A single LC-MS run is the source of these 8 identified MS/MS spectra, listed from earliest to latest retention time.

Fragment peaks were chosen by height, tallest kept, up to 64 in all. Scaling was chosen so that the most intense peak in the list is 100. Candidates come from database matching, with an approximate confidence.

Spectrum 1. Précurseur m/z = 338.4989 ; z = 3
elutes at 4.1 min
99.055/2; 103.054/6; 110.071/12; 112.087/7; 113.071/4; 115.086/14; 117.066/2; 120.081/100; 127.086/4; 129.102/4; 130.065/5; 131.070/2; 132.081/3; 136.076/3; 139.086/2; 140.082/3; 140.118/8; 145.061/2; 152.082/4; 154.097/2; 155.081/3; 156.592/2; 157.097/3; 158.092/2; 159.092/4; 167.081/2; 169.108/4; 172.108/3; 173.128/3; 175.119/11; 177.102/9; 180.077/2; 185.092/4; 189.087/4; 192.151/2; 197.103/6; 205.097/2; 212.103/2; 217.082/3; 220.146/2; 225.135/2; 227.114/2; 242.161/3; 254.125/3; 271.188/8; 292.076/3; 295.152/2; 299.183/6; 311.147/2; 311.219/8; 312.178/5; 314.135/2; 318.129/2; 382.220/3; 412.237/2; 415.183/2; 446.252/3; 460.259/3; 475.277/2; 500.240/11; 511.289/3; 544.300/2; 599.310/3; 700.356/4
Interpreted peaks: 175.119: y1+ +R, 312.178: y2+ +H, 156.592: y2++, 500.240: y4+ +GM, 599.310: y5+ +V, 700.356: y6+ +T, 185.092: b2+ +PS, 314.135: b3+ +E, 415.183: b4+ +T, 158.092: y1-NH3+, 295.152: y2-NH3+, 167.081: b2-H2O+, 157.097: a2+, 110.071: immonium H, 112.087: immonium R-NH3
First choice: PSETVGMHR
P(correct): 99%

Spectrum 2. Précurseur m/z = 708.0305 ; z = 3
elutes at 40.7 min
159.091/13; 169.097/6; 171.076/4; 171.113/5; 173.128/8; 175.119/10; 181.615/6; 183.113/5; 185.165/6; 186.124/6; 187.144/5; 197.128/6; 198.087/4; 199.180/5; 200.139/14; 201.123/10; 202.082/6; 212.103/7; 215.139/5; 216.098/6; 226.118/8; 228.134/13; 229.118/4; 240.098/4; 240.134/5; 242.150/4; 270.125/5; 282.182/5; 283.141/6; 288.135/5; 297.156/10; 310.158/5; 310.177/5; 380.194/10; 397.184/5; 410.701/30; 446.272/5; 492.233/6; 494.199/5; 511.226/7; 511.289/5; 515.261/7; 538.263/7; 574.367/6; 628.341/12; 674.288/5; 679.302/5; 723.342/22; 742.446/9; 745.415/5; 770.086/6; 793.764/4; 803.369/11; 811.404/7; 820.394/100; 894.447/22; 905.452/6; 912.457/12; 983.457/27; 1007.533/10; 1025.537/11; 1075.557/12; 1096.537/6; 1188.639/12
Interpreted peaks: 310.177: y2+ +YK, 538.263: y4+ +NN, 723.342: y6+ +GQ, 820.394: y7+ +P, 410.701: y7++, 983.457: y8+ +Y, 492.233: y8++, 1096.537: y9+ +L, 288.135: b2+ +WT, 515.261: b4+ +VQ, 811.404: b8+, 912.457: b9+ +T, 1025.537: b10+ +L, 803.369: y7-NH3+, 270.125: b2-H2O+, 894.447: b9-H2O+, 1007.533: b10-H2O+, 169.097: int PA, 173.128: int TV-CO, 183.113: int TV-H2O, 187.144: int TL-CO, 197.128: int TL-H2O, 200.139: int VQ-CO, 201.123: int TV, 215.139: int TL, 226.118: int QP, 228.134: int VQ, 283.141: int PGQ, 297.156: int QPA, 397.184: int PGQN, 511.226: int PGQNN, 511.289: int PAGATL, 674.288: int PGQNNY, 159.091: immonium W
First choice: WTVQPAGATLLYPGQNNYK picked at isotope +1
P(correct): 99%

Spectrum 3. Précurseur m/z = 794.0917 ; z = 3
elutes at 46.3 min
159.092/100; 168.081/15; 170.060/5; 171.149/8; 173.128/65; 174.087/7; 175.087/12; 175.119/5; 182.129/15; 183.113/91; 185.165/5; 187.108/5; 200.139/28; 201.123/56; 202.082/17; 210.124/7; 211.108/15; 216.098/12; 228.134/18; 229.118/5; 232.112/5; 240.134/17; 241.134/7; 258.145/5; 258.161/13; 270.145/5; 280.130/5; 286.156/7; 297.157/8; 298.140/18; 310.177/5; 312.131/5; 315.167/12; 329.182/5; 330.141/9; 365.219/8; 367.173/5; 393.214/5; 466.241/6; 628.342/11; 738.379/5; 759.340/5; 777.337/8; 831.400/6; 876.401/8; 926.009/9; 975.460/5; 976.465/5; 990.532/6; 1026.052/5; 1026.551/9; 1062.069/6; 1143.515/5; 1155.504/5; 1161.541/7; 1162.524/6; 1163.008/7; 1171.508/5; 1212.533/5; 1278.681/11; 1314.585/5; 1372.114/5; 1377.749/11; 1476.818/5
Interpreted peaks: 175.119: y1+ +R, 738.379: y6+, 1278.681: y11+, 1377.749: y12+ +V, 1476.818: y13+ +V, 926.009: y17++, 990.532: y18++ +E, 1026.052: y19++ +A, 258.145: b3+ +GTV, 329.182: b4+ +A, 240.134: b3-H2O+, 1026.551: y19++ 13C
First choice: GTVAAEGGFLVVNGQKITVFSER picked at isotope +1
P(correct): 90%

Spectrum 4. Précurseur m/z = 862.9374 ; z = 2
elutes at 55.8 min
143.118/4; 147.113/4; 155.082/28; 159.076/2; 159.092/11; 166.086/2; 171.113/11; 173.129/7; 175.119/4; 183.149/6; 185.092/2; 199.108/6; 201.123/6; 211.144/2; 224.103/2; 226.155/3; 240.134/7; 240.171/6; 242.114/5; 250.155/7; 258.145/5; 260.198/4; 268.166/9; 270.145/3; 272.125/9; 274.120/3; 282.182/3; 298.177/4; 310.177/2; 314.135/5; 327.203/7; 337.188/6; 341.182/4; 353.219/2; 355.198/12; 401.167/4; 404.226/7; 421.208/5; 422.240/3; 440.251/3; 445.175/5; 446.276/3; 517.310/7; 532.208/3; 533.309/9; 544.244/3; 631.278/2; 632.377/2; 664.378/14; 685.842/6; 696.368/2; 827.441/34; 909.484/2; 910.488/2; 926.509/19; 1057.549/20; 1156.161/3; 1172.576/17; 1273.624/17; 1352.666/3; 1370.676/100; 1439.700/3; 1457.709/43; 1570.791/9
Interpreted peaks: 175.119: y1+ +R, 404.226: y3+ +QT, 517.310: y4+ +I, 664.378: y5+ +F, 827.441: y6+ +Y, 926.509: y7+ +V, 1057.549: y8+ +M, 1172.576: y9+ +D, 1273.624: y10+ +T, 1370.676: y11+ +P, 685.842: y11++, 1457.709: y12+ +S, 1570.791: y13+ +I, 155.082: b2+ +GP, 268.166: b3+ +I, 355.198: b4+ +S, 909.484: y7-NH3+, 1352.666: y11-H2O+, 1439.700: y12-H2O+, 250.155: b3-H2O+, 337.188: b4-H2O+, 240.171: a3+, 327.203: a4+, 171.113: int PT-CO, 173.129: int IS-CO, 183.149: int PI-CO, 185.092: int SP, 199.108: int PT, 201.123: int IS, 211.144: int PI, 298.177: int PIS, 314.135: int PTD, 401.167: int SPTD, 445.175: int PTDM, 544.244: int PTDMV, 910.488: y7-NH3+ 13C
First choice: GPISPTDMVYFIQTR
P(correct): 99%

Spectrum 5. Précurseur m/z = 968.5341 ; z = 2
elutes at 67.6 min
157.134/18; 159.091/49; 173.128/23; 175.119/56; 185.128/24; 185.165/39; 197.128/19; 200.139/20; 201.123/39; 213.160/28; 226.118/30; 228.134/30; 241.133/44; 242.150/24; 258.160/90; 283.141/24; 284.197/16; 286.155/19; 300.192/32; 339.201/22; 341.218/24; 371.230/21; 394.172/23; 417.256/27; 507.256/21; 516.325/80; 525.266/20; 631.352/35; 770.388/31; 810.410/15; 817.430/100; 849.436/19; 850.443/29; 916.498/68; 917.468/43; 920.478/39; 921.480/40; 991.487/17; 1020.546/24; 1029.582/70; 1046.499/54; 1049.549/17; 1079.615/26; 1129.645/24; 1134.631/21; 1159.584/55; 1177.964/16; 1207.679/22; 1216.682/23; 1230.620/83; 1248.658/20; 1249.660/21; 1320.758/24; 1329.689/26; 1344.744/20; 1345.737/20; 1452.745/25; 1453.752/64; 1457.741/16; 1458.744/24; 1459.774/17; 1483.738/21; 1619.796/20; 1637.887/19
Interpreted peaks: 175.119: y1+ +R, 849.436: y9+, 920.478: y10+ +A, 201.123: b2+ +SL, 300.192: b3+ +V, 371.230: b4+ +A, 1459.774: b16+, 1230.620: y13-NH3+, 173.128: a2+, 242.150: int ALG, 284.197: int LVA, 341.218: int VALG, 850.443: y9+ 13C, 921.480: y10+ 13C
First choice: SLVALGFDLVASGGTATSLR picked at isotope +1
P(correct): 85%
Lower-ranked matches: none of these [15%]

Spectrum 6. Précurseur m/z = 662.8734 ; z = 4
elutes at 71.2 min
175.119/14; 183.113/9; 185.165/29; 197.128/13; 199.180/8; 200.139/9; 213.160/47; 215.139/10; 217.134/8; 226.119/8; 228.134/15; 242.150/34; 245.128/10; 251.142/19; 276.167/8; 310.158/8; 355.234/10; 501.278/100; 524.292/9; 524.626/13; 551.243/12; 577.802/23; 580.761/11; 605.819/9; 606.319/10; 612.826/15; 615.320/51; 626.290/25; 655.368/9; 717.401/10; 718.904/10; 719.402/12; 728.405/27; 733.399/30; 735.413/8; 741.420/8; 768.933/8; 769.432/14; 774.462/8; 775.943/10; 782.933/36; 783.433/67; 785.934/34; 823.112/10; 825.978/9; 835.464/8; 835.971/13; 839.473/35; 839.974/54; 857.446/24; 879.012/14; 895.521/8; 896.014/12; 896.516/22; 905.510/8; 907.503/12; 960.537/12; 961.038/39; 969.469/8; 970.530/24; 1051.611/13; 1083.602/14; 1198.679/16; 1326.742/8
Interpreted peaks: 175.119: y1+ +R, 276.167: y2+ +T, 501.278: y4+ +PQ, 251.142: y4++, 615.320: y5+ +N, 728.405: y6+ +I, 857.446: y7+ +E, 970.530: y8+ +I, 717.401: y12++, 242.150: b3+ +AGL, 355.234: b4+ +L, 733.399: b13++, 782.933: b14++ +V, 839.473: b15++ +L, 896.014: b16++ +I, 960.537: b17++ +E, 783.433: b14++ 13C, 839.974: b15++ 13C, 896.516: b16++ 13C, 961.038: b17++ 13C
First choice: AGLLQVFVRTEHNVLIEINPQTR picked at isotope +1
P(correct): 99%

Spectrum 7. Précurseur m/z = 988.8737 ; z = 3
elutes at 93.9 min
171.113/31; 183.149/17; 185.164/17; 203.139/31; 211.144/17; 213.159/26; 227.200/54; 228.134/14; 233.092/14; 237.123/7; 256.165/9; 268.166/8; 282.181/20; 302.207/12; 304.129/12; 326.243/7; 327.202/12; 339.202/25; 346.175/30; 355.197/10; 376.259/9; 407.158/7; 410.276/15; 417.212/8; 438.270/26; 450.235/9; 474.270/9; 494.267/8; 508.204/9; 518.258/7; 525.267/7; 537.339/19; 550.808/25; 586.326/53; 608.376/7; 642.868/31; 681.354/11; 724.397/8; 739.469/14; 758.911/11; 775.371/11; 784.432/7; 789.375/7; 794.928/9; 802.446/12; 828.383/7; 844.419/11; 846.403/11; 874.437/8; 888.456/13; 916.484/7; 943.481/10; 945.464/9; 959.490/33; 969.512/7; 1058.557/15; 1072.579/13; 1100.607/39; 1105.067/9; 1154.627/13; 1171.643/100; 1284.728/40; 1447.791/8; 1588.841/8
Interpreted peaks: 203.139: y2+ +AL, 302.207: y3+ +V, 739.469: y8+, 213.159: b2+ +IV, 326.243: b3+ +L, 802.446: b8+, 916.484: b10+ +GG, 1100.607: b12+ +AL, 1171.643: b13+ +A, 1284.728: b14+ +L, 1447.791: b15+ +Y, 784.432: b8-H2O+, 969.512: b11-H2O+, 1154.627: b13-NH3+, 1588.841: b17-NH3+, 185.164: a2+, 228.134: int LGG, 256.165: int ALA, 282.181: int PLA, 327.202: int VLGG, 339.202: int QPL, 407.158: int YDQ, 438.270: int PLAGV, 508.204: int TYDQ, 537.339: int PLAGVV
First choice: IVLGGFSQGGALALYSALTYDQPLAGVVAL
P(correct): 90%

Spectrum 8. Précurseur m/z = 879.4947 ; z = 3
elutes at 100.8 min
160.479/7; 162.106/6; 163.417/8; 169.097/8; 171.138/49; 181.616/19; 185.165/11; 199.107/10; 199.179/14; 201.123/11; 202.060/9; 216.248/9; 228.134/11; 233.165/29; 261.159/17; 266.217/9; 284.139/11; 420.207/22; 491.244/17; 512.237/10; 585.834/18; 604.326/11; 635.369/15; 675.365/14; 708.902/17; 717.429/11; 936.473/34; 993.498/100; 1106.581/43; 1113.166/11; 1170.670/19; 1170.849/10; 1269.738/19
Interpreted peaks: 420.207: y4+, 491.244: y5+ +A, 604.326: y6+ +L, 675.365: y7+ +A, 936.473: y10+ +GGF, 993.498: y11+ +G, 1106.581: y12+ +L, 261.159: b2+ +FI, 717.429: b6+, 1170.670: b10+, 585.834: b10++, 1269.738: b11+ +V, 635.369: b11++, 708.902: b12++ +F, 233.165: a2+, 228.134: int LGG, 284.139: int PW
First choice: FIQTKVPWGLVFLLGGGFALAEGSK picked at isotope +1
P(correct): 99%

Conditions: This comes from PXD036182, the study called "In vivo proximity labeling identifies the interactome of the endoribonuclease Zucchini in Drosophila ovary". The biological material was derived from Drosophila melanogaster. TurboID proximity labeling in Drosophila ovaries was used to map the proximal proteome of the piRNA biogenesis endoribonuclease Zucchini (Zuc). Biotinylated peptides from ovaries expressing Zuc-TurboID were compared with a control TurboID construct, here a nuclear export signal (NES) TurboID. Sample details: material: ovary; genotype: transgenic Zucchini-TurboID; treatment: bait: Zucchini-TurboID; extract: streptavidin-enriched biotinylated peptides. The peptides result from digestion with trypsin. The spectra come from Orbitrap Eclipse, and fragmentation was by HCD.